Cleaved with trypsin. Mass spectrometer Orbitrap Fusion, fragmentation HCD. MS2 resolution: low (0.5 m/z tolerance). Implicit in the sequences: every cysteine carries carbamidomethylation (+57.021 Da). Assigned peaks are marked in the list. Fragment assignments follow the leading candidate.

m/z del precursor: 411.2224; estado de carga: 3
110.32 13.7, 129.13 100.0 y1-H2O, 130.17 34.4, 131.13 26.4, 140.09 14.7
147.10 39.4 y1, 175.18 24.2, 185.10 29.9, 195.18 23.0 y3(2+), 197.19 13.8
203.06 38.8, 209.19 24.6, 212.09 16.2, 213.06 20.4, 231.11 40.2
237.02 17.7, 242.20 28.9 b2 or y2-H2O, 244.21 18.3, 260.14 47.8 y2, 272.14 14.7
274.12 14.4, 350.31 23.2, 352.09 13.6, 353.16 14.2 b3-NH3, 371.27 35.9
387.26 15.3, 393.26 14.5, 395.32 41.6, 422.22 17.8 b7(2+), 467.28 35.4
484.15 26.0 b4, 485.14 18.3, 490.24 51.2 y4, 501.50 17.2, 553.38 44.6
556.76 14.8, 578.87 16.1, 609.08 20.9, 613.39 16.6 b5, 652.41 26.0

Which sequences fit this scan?
KLQNEETELK
Estimated probability: 0.99
Alternative assignments: nothing close